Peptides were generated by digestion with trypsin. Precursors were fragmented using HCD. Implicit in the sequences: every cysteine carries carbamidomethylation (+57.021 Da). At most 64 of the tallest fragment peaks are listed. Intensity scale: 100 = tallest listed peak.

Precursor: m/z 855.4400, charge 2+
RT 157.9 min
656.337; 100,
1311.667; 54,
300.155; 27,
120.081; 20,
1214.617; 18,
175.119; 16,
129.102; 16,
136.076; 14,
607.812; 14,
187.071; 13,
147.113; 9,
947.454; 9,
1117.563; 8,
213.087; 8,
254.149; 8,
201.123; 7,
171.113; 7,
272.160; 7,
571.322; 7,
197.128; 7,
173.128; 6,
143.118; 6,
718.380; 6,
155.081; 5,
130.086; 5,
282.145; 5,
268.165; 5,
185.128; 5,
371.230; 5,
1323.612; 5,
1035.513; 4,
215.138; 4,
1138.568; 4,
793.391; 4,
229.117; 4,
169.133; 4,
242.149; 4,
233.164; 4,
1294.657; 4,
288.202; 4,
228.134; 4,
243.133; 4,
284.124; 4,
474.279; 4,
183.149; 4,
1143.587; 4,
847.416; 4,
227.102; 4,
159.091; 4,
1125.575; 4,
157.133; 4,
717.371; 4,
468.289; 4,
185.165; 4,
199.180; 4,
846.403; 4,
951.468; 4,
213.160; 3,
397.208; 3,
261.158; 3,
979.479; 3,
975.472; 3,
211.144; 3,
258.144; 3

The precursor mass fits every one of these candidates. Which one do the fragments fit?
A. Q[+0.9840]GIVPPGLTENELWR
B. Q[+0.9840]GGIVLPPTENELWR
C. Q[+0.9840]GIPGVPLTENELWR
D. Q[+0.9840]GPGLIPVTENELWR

Final answer: A, Q[+0.9840]GIVPPGLTENELWR. Per candidate, the matched b and y ions number 12 for A, 6 for B, 8 for C and 8 for D.

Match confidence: confident, 98%
Labelled peaks: 656.337 [y11²⁺]; 1311.667 [y11]; 300.155 [b3]; 1214.617 [y10]; 175.119 [y1]; 607.812 [y10²⁺]; 187.071 [b2]; 947.454 [y7]; 1117.563 [y9]; 171.113 [internal-GI]; 272.160 [a3]; 197.128 [internal-VP]; 143.118 [internal-GI-CO]; 155.081 [internal-PG]; 282.145 [b3-H2O]; 268.165 [internal-PGL]; 215.138 [internal-LT]; 169.133 [internal-VP-CO]; 243.133 [internal-EL]; 474.279 [y3]; 159.091 [imm(W)]; 717.371 [y5]; 185.165 [internal-IV-CO]; 846.403 [y6]; 213.160 [internal-IV]